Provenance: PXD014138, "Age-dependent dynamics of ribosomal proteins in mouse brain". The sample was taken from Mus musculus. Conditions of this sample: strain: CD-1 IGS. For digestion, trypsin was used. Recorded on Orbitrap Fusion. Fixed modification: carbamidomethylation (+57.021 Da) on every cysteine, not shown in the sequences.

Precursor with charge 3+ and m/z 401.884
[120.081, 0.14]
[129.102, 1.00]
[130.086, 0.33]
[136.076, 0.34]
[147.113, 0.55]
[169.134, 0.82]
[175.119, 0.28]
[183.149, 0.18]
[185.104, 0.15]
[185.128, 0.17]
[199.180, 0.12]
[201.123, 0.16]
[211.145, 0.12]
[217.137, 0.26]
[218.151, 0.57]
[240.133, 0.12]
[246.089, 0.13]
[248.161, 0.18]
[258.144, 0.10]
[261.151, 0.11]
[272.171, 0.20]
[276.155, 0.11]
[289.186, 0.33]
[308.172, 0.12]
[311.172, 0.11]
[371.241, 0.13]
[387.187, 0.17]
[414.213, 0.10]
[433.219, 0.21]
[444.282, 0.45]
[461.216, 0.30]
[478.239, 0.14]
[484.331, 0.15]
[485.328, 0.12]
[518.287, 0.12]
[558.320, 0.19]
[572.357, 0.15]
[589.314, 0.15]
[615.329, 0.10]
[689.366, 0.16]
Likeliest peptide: (+27.99)-RFEKPLEEK (confidence 0.70)
Observed mass: 1202.630 Da
Ion assignments: {"147.113": "y1", "276.155": "y2", "518.287": "y4", "615.329": "y5", "308.172": "y5^2", "185.104": "b1", "461.216": "b3", "589.314": "b4", "129.102": "y1-H2O", "130.086": "y1-NH3", "258.144": "y2-H2O", "387.187": "y3-H2O", "433.219": "a3", "120.081": "imm(F)"}